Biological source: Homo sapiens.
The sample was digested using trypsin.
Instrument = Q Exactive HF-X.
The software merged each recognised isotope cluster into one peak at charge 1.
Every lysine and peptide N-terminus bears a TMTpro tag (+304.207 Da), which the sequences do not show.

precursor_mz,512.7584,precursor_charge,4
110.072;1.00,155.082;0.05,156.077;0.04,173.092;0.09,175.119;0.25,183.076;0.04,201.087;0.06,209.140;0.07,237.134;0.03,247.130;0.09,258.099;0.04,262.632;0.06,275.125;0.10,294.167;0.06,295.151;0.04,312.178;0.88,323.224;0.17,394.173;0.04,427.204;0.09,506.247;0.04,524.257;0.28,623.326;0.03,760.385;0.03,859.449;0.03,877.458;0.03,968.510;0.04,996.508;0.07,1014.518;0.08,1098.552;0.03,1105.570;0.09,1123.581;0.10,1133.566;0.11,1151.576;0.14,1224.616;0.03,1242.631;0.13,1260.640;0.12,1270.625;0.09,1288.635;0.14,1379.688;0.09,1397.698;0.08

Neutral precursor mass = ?
Mass (neutral) 2047.004 Da, computed as (m/z − 1.00728) × 4.

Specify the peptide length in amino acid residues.
Its length is 15 residues.

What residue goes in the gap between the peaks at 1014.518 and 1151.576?
The gap equals 137.058 and corresponds to histidine (H), which has a residue mass of 137.059.

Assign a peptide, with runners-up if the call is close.
EAVSGEHHHHVPDHR - high, 99%

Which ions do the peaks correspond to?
{"175.119": "y1", "312.178": "y2", "427.204": "y3", "524.257": "y4", "262.632": "y4(2+)", "623.326": "y5", "760.385": "y6", "877.458": "b6", "1014.518": "b7", "1151.576": "b8", "1288.635": "b9", "294.167": "y2-H2O", "295.151": "y2-NH3", "506.247": "y4-H2O", "859.449": "b6-H2O", "996.508": "b7-H2O", "1133.566": "b8-H2O", "1270.625": "b9-H2O", "1123.581": "a8", "1260.640": "a9", "209.140": "int HV-CO", "237.134": "int HV", "247.130": "int HH-CO", "275.125": "int HH", "110.072": "H immonium"}

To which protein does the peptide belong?
Sarcoplasmic reticulum histidine-rich calcium-binding protein (HRC, P23327), residues 330 to 344.

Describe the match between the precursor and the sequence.
Calc. m/z 512.7587, error -0.6 ppm.

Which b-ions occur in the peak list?
b6, b7, b8 and b9.

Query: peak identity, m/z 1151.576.
You are looking at b8 at m/z 1151.576, which corresponds to the first 8 residues (EAVSGEHH), charge 1+.